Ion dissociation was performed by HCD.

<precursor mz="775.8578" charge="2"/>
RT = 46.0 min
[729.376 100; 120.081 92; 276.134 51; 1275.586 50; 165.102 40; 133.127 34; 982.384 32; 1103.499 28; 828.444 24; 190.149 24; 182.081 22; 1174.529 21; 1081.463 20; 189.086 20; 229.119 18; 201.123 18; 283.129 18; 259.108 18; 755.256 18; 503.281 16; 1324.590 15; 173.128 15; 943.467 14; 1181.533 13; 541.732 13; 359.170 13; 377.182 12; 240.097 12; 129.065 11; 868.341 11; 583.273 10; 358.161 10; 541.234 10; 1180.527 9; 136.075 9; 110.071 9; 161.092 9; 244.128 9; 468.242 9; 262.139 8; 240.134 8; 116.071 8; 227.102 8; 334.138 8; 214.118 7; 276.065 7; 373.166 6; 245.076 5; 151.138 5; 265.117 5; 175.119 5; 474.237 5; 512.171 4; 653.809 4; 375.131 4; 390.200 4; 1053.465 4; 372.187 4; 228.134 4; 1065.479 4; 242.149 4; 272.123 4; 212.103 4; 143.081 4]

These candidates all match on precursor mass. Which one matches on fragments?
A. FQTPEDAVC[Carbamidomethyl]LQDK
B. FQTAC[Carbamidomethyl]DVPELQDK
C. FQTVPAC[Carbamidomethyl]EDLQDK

FQTAC[Carbamidomethyl]DVPELQDK, labeled B. The b and y ion matches total 8 for A, 11 for B and 7 for C.

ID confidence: firm
Marked peaks: 262.139: y2 | 390.200: y3 | 503.281: y4 | 729.376: y6 | 828.444: y7 | 943.467: y8 | 1103.499: y9 | 1174.529: y10 | 1275.586: y11 | 276.134: b2 | 377.182: b3 | 244.128: y2-H2O | 372.187: y3-H2O | 373.166: y3-NH3 | 259.108: b2-NH3 | 359.170: b3-H2O | 227.102: internal-PE | 242.149: internal-LQ | 276.065: internal-C[Carbamidomethyl]D | 375.131: internal-C[Carbamidomethyl]DV | 468.242: internal-PELQ | 583.273: internal-PELQD | 120.081: Imm-F